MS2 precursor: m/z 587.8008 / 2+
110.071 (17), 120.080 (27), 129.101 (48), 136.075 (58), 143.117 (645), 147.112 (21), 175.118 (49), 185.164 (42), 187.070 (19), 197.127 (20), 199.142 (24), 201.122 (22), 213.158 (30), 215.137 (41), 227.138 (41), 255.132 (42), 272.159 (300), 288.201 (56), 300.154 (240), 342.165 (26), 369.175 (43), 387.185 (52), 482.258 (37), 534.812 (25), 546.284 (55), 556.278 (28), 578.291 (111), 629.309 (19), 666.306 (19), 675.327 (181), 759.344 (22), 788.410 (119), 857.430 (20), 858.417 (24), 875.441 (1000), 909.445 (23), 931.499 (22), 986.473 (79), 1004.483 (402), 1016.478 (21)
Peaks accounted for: 875.441 -> y7, 143.117 -> a1, 1004.483 -> y8, 272.159 -> a2, 300.154 -> b2, 675.327 -> y5, 788.410 -> y6, 986.473 -> y8-H2O, 288.201 -> y2, 546.284 -> y4, 387.185 -> b3, 175.118 -> y1, 369.175 -> b3-H2O, 482.258 -> b4-H2O, 858.417 -> y7-NH3, 201.122 -> internal-SL, 857.430 -> y7-H2O, 629.309 -> b5
Assignment: [Carbamidomethyl]-IESLEEEIR
Assignment confidence: leaning
Neutral mass: 1173.587 Da

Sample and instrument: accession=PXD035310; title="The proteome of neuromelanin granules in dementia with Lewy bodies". The sample is from Homo sapiens. Enzyme used for proteolysis: trypsin. How were the spectra acquired? On Orbitrap Fusion Lumos, using HCD.